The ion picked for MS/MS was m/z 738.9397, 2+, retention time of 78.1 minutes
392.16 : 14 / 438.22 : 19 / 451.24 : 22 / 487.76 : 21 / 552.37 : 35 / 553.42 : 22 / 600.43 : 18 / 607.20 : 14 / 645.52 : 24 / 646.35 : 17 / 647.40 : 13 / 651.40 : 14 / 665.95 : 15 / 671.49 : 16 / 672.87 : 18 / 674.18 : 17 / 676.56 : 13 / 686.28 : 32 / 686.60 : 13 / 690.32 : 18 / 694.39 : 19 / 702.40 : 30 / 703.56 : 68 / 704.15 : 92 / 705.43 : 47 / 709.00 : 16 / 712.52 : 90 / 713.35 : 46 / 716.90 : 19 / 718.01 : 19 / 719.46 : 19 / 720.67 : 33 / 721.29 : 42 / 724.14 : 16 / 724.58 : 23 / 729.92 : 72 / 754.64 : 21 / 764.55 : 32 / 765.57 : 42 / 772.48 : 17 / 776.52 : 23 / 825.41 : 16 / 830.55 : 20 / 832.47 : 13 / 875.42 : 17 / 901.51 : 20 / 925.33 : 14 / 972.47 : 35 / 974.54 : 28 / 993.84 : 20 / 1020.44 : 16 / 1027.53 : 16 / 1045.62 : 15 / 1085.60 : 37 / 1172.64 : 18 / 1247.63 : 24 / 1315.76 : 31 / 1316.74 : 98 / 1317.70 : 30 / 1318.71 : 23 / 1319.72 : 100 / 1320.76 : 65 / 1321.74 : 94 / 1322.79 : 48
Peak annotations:
772.48  y8
901.51  y9 +E
451.24  y9²⁺
972.47  y10 +A
1085.60  y11 +L
392.16  b1 +[TMTpro]-S
705.43  b4 +LAE
776.52  b5 +A
875.42  b6 +V
974.54  b7 +V
1045.62  b8 +A
1027.53  b8-H2O
729.92  p-H2O²⁺
Sequence: [TMTpro]-SLAEAVVAVSAR
How sure: firm
PTMs: a TMTpro tag on the N-terminus | Calculated monoisotopic mass: 1475.8632 Da | Explained intensity: 19% | Bonds covered: 8 of 11 | Organism: Streptomyces formicae | Measured neutral mass: 1475.865 Da | Order taken from the database: V9-R12

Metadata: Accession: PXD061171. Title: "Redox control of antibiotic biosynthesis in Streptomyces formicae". Derived from Streptomyces formicae. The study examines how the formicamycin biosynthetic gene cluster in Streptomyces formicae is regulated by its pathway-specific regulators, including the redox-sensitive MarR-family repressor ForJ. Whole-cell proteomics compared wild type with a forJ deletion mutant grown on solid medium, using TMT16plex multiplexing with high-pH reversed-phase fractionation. Conditions of this sample: material: whole-cell biomass; medium: SFM agar; time: 5 days growth. The digestion used trypsin. The instrument in this experiment was Orbitrap Eclipse; ions were fragmented by CID. Expect fragment mass errors of up to 0.5 m/z.